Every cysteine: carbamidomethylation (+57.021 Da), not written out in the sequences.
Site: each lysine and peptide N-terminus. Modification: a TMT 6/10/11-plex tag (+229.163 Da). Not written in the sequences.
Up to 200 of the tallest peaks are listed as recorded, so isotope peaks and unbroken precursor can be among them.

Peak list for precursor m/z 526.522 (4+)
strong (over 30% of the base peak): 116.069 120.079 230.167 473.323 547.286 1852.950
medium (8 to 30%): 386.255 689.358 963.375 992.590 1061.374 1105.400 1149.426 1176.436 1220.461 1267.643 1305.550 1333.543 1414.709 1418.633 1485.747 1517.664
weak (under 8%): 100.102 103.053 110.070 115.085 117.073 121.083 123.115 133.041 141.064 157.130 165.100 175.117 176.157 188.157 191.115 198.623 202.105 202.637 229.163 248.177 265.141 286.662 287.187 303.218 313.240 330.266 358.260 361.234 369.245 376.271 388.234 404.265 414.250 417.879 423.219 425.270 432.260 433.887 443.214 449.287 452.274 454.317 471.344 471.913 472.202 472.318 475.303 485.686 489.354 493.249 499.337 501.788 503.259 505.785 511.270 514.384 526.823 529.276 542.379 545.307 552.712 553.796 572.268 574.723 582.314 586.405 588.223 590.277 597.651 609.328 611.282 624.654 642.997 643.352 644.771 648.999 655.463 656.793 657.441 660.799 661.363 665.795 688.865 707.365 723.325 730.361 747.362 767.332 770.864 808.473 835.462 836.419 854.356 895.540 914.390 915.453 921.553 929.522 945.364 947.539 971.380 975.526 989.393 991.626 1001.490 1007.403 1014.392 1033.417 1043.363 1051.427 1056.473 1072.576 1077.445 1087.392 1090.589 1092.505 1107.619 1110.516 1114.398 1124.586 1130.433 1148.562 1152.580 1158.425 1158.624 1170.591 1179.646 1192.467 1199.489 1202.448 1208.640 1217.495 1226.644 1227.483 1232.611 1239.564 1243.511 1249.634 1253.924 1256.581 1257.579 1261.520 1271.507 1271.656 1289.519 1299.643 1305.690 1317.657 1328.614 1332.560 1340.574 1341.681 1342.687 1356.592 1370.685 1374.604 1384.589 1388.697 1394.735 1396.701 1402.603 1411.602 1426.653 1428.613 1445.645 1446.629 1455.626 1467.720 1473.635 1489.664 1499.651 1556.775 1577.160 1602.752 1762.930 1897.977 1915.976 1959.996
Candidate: TTDAAFCDAILAIKP and a calcium ion in place of two protons (+37.947 Da), position not fixed by the fragments
ID confidence: 0.90
Protein match: Acetylserotonin O-methyltransferase (NEMVEDRAFT_v1g179511, A7RLU9) | Observed mass: 2102.059 Da
Annotated peaks: 116.069 -> y1+; 117.073 -> y1+ M+1; 120.079 -> F immonium; 121.083 -> F immonium M+1; 133.041 -> C(cam) immonium; 230.167 -> intact tag; 303.218 -> a1+; 369.245 -> internal-AILA; 404.265 -> a2+; 414.250 -> b2-H2O+; 432.260 -> b2+; 471.344 -> internal-IK; 473.323 -> y2+; 529.276 -> b3-H2O+; 542.379 -> internal-AIK; 545.307 -> y8-H2O++; 547.286 -> b3+; 586.405 -> y3+; 655.463 -> internal-LAIK; 657.441 -> y4+; 661.363 -> a5+; 689.358 -> b5+; 836.419 -> b6+; 1090.589 -> y8-NH3+; 1107.619 -> y8+; 1149.426 -> b8+; 1192.467 -> a9+; 1202.448 -> b9-H2O+; 1220.461 -> b9+; 1249.634 -> y9-H2O+; 1267.643 -> y9+; 1305.550 -> a10+; 1333.543 -> b10+; 1396.701 -> y10-H2O+; 1414.709 -> y10+; 1418.633 -> a11+; 1428.613 -> b11-H2O+; 1446.629 -> b11+; 1485.747 -> y11+; 1489.664 -> a12+; 1499.651 -> b12-H2O+; 1517.664 -> b12+; 1556.775 -> y12+

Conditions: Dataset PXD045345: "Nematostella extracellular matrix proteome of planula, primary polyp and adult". The sample derives from Nematostella vectensis. Sample conditions: material: decellularized mesoglea (extracellular matrix). Enzyme: trypsin. The mass spectrometer used for acquisition was Q Exactive.